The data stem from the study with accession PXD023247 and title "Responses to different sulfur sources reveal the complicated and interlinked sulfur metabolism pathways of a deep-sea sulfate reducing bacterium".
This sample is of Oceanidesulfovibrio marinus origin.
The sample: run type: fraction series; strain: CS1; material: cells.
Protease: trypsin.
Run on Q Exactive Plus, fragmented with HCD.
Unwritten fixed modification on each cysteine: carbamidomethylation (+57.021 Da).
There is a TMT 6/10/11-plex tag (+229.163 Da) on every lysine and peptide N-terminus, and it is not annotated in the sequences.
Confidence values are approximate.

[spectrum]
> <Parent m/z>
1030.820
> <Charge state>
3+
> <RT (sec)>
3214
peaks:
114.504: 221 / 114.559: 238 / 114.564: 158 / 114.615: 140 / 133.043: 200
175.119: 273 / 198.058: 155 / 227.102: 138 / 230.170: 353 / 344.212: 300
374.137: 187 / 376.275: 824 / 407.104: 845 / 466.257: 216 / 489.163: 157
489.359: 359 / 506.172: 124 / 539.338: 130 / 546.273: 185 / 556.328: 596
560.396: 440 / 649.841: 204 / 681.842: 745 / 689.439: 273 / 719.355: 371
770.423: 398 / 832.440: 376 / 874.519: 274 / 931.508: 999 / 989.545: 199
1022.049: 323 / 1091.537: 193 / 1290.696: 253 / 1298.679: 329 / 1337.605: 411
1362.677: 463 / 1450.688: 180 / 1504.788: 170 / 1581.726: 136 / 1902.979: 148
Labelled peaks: y1 +K (376.275), y2 +L (489.359), y3 +A (560.396), y4 +E (689.439), y6 +GQ (874.519), y7 +D (989.545), y10 +PEM[Oxidation] (1362.677), y10 2+ (681.842), b1 +N (344.212), b4 +PYD (719.355), b5 +L (832.440), b6 +V (931.508), b7 +C (1091.537), b9 +MD (1337.605), b10 +I (1450.688), b11 +M (1581.726), y10-CH4SO (1298.679), y10-CH4SO 2+ (649.841), internal-PE (227.102), internal-M[Oxidation]PE (374.137), internal-CMD (407.104), internal-PEM[Oxidation]D (489.163), internal-VCMD (506.172), immonium C(cam) (133.043), tag ion (230.170)
Candidate sequences: {"NPYDLVCMDIMM[Oxidation]PEM[Oxidation]DGQEALK": "85%", "NPYDLVCMDIM[Oxidation]MPEM[Oxidation]DGQEALK": "10%"}
Formula: C125[13C]8H214N28[15N]2O43S5
Calculated monoisotopic mass: 3089.4294 Da
Share of listed intensity explained: 72%
Protein's organism: Oceanidesulfovibrio marinus
Precursor neutral mass: 3089.438 Da
Order not fixed by the main ion series: P2-D4, M8-D9, P13-M15, G17-Q18